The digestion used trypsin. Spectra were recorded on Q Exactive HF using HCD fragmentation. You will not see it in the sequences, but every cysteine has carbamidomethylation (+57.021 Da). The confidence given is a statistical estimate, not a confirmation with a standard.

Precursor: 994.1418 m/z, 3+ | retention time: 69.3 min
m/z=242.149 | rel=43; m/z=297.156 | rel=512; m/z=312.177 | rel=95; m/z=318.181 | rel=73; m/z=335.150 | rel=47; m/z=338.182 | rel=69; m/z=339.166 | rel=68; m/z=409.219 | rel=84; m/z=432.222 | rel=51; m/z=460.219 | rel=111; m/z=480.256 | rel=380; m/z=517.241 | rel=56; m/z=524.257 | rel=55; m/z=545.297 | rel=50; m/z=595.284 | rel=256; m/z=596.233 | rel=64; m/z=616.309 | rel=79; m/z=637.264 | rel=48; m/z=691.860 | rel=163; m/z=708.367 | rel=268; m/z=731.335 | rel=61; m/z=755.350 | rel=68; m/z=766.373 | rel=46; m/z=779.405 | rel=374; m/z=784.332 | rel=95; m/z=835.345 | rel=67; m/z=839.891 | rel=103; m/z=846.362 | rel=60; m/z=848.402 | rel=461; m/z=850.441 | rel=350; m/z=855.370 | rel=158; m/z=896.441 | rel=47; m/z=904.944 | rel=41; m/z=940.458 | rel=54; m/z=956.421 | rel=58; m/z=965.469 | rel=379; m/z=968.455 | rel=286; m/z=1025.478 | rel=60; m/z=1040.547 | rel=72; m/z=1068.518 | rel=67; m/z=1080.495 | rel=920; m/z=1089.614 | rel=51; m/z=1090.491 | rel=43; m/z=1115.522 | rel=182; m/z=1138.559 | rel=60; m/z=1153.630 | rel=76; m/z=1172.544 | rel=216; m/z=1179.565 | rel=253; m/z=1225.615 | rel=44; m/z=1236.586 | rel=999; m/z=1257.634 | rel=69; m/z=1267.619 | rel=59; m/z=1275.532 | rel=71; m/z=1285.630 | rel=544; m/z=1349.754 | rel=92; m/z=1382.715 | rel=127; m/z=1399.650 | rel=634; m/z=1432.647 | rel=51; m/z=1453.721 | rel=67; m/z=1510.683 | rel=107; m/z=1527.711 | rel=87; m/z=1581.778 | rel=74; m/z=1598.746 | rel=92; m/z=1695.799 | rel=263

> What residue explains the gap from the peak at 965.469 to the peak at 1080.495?
Spacing 115.026 -> aspartate (D), residue mass 115.027.

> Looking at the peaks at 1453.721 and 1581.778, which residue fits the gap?
gap=128.057; residue=glutamine (Q); residue mass=128.059

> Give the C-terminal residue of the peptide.
Arginine (R).

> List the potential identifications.
  MKDDFFALFGLPAQYGVDDAALDAAYR | near certain

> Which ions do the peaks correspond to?
338.18 (y2) | 409.22 (y3) | 480.26 (y4) | 595.28 (y5) | 708.37 (y6) | 779.41 (y7) | 850.44 (y8) | 965.47 (y9) | 1080.50 (y10) | 1179.57 (y11) | 1236.59 (y12) | 1399.65 (y13) | 1527.71 (y14) | 1598.75 (y15) | 1695.80 (y16) | 848.40 (y16^2) | 904.94 (y17^2) | 637.26 (b5) | 784.33 (b6) | 855.37 (b7) | 968.46 (b8) | 1115.52 (b9) | 1172.54 (b10) | 1285.63 (b11) | 1453.72 (b13) | 1581.78 (b14) | 1510.68 (y14-NH3) | 755.35 (y14-H2O^2) | 839.89 (y16-NH3^2) | 1267.62 (b11-H2O) | 940.46 (a8) | 1257.63 (a11) | 297.16 (internal-PAQ) | 318.18 (internal-LFG) | 460.22 (internal-PAQY) | 517.24 (internal-PAQYG) | 616.31 (internal-PAQYGV)

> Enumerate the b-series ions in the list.
b5, b6, b7, b8, b9, b10, b11, b13 and b14.

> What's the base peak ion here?
The identity of the m/z 1236.586 peak is y12: the last 12 residues (GVDDAALDAAYR), charge 1+.

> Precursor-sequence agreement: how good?
Calculated m/z 994.1444 implies an error of -2.6 ppm.